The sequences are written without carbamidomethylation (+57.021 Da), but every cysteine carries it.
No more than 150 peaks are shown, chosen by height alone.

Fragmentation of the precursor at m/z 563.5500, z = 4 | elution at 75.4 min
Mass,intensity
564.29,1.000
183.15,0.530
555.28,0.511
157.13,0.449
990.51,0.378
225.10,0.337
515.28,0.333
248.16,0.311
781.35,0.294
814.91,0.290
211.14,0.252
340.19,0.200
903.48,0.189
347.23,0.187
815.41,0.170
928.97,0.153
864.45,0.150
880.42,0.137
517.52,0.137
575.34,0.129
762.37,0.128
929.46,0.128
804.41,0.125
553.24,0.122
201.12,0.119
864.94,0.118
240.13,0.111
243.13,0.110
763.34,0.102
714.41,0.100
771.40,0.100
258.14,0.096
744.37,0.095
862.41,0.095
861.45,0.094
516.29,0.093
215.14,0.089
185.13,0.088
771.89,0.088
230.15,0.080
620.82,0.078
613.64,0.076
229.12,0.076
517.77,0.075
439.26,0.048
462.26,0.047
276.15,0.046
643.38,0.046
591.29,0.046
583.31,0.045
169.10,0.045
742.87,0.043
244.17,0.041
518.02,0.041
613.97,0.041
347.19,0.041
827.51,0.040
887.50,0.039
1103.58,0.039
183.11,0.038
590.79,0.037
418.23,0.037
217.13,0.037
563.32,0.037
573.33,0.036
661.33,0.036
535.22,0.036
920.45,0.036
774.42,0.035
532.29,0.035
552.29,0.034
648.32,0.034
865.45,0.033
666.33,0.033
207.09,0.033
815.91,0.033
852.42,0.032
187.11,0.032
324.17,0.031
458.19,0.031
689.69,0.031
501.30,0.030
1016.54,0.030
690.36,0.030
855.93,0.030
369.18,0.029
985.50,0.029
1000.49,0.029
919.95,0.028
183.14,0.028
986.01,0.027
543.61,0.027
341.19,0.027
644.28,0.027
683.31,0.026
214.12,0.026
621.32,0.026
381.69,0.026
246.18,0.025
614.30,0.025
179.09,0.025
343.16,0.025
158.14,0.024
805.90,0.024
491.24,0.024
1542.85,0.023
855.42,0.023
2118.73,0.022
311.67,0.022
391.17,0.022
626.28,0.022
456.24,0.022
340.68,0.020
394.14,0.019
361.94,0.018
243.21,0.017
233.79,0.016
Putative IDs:
1. AIPLEVSGPFHSELMKPAAEK (99%)
PTMs: none
Chemical formula: C102H163N25O30S
Calculated mass: 2250.1718 Da
Error: -0.4 ppm
Residues whose order the peaks leave open: A1-I2, P9-F10, A19-K21
Assignments:
  157.13 a2
  158.14 a2 iso1
  185.13 b2
  240.13 internal PAA
  258.14 y5^2
  340.19 internal PLE
  347.19 y3
  369.18 internal PAAE
  418.23 y4
  439.26 internal PLEV
  515.28 y5
  516.29 y5 iso1
  517.52 y19^4
  517.77 y19^4 iso1
  518.02 y19^4 iso2
  543.61 y15^3
  552.29 y10^2
  583.31 internal PLEVSG
  620.82 y11^2
  621.32 y11^2 iso1
  643.38 y6
  689.69 y19^3
  742.87 y13^2
  771.40 y14^2
  771.89 y14^2 iso1
  774.42 y7
  805.90 y15-18^2
  814.91 y15^2
  815.41 y15^2 iso1
  815.91 y15^2 iso2
  855.93 y16-17^2
  864.45 y16^2
  864.94 y16^2 iso1
  865.45 y16^2 iso2
  887.50 y8
  919.95 y17-18^2
  920.45 y17-17^2
  928.97 y17^2
  985.50 y18^2
  986.01 y18^2 iso1
  1016.54 y9
  1103.58 y10

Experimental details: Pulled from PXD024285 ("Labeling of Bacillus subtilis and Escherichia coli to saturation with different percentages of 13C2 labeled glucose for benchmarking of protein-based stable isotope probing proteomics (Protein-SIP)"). Organisms in this study: Escherichia coli and Bacillus subtilis subsp. subtilis 6051-HGW. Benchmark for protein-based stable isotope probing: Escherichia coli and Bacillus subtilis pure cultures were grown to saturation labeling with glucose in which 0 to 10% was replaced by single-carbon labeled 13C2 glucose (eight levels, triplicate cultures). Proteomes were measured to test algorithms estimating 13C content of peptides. Sample conditions: strain: ATCC 6051; material: cells; medium: Bacillus minimal medium with glucose; treatment: glucose-2-13C labeling; dose: 0% 13C2 glucose (natural abundance). Proteolysis was carried out with trypsin. Spectra were recorded on Q Exactive Plus using HCD fragmentation.